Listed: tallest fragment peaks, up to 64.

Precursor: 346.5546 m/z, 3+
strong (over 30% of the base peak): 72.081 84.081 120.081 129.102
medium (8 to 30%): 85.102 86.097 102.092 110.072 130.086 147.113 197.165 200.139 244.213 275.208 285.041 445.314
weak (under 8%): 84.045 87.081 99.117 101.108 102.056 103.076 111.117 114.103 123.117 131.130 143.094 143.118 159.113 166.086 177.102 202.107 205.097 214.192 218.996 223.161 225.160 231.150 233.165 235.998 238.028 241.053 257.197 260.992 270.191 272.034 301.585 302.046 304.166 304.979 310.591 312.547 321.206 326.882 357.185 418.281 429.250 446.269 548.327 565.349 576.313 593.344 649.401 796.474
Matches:
- KIFGFVAKK (prob. 99%)
Mods: none
Molecular formula: C52H84N12O10
Theoretical neutral mass: 1036.6433 Da
Error: -1.3 ppm
Bond coverage: 5 of 8
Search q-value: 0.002
Protein: Tensin-2 (TNS2, Q63HR2)
Residues: 1364-1372
Measured neutral mass: 1036.642 Da
Order not fixed by the main ion series: K1-I2, G4-F5, V6-A7
Fragment matches: 84.081: imm K-NH3, 120.081: imm F, 129.102: y1-H2O, 72.081: imm V, 86.097: imm L/I, 147.113: y1, 445.314: y4, 275.208: y2, 130.086: y1-NH3, 429.250: b4-NH3, 649.401: y6, 101.108: a1, 565.349: a5, 576.313: b5-NH3, 593.344: b5, 304.166: internal-GFV, 796.474: y7, 223.161: y4^2, 225.160: b2-NH3, 257.197: y2-H2O, 214.192: a2

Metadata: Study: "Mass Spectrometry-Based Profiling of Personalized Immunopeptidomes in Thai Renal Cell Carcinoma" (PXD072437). The sample material stems from Homo sapiens. Experimental condition: material: kidney tumour tissue; clinical group: renal cell carcinoma; extract: HLA class I immunopeptides (W6/32 immunoprecipitation); fraction: 2. The peptides were analyzed without enzymatic digestion. Tandem mass spectra were obtained on Q Exactive HF.